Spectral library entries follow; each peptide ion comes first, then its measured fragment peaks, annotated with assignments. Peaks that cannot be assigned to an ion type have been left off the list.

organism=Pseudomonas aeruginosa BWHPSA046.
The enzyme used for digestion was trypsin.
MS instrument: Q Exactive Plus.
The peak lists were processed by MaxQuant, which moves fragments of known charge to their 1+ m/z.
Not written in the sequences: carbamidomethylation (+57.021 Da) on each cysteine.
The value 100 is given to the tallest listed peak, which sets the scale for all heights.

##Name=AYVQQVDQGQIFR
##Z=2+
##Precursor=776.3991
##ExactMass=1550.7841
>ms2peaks
136.075 22 (immonium Y)
175.118 15 (y1)
207.112 47 (a2)
228.134 34 (internal VQ)
235.107 72 (b2)
257.124 7 (internal QQ)
322.187 19 (y2)
334.176 19 (b3)
356.194 9 (internal VQQ)
435.271 14 (y3)
462.237 7 (b4)
536.779 6 (y9-H2O++)
590.292 9 (b5)
620.351 31 (y5)
731.386 5 (y6-NH3)
748.411 44 (y6)
863.435 100 (y7)
962.505 83 (y8)
1072.555 6 (y9-H2O)
1073.547 9 (y9-NH3)
1090.564 83 (y9)
1201.599 15 (y10-NH3)
1218.622 57 (y10)
1317.683 20 (y11)
Chance of being right: 99%

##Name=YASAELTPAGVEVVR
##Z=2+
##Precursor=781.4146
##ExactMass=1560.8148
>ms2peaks
136.075 18 (immonium Y)
159.076 5 (internal AS)
175.119 8 (y1)
201.087 2 (internal AE)
207.113 6 (a2)
215.138 3 (internal LT)
228.135 3 (internal AGV)
235.107 9 (b2)
288.118 7 (internal SAE)
304.130 4 (b3-H2O)
322.140 4 (b3)
359.156 2 (internal ASAE)
375.167 3 (b4-H2O)
401.202 3 (internal SAEL)
494.224 3 (a5)
504.208 3 (b5-H2O)
522.221 4 (b5)
658.385 2 (y6)
718.337 3 (b7-H2O)
729.422 3 (y7)
826.477 100 (y8)
927.524 39 (y9)
1040.609 28 (y10)
1169.647 18 (y11)
1240.695 5 (y12)
1327.713 8 (y13)
Chance of being right: 99%